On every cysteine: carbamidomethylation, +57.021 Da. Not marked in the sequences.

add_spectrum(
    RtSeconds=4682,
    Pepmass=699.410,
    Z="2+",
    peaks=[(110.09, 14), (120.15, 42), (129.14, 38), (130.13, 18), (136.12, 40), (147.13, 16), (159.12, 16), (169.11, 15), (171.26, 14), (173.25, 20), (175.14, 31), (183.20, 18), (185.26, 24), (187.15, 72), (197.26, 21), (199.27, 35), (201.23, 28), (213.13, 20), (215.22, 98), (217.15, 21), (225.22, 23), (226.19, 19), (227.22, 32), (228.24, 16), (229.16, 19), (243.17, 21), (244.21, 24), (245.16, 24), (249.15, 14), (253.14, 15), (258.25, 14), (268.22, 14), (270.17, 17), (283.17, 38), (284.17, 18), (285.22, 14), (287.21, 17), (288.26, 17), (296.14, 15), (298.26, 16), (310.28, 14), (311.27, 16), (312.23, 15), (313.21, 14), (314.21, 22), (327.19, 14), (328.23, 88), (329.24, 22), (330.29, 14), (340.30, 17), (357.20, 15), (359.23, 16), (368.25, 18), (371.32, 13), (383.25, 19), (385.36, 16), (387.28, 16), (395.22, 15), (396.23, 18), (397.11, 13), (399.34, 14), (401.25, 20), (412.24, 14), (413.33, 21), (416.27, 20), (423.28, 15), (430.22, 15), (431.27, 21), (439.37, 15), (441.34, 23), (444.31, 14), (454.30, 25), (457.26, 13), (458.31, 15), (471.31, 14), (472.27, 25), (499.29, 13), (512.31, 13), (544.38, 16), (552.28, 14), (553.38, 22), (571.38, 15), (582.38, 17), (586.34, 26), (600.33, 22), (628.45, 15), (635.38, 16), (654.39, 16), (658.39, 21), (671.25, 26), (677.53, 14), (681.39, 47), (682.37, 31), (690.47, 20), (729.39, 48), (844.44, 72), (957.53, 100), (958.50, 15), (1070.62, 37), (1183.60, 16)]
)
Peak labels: 175.14 -> y(1) +R, 431.27 -> y(4) +GQA, 544.38 -> y(5) +L, 658.39 -> y(6) +N, 729.39 -> y(7) +A, 844.44 -> y(8) +D, 957.53 -> y(9) +I, 1070.62 -> y(10) +I, 1183.60 -> y(11) +L, 215.22 -> b(2) +TL, 328.23 -> b(3) +L, 441.34 -> b(4) +I, 229.16 -> y(2)-NH3, 357.20 -> y(3)-NH3, 310.28 -> b(3)-H2O, 423.28 -> b(4)-H2O, 187.15 -> a(2), 413.33 -> a(4) or y(4)-H2O, 690.47 -> precursor-H2O^2+, 958.50 -> y(9) iso1
Proposed peptide: TLLIIDANLGQAR (confidence 99%)
Formula: C61H108N18O19
Theoretical neutral mass: 1396.8038 Da
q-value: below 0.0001
Residues whose order the peaks leave open: T1-L2, G10-A12

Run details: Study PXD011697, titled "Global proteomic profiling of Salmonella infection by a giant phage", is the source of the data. Recorded for this sample: organism: Salmonella enterica serovar Typhimurium; material: cells; medium: M9CA medium with glucose. The peptides result from digestion with trypsin. The instrument used was Orbitrap Fusion Lumos. Fragment tolerance: 0.5 m/z.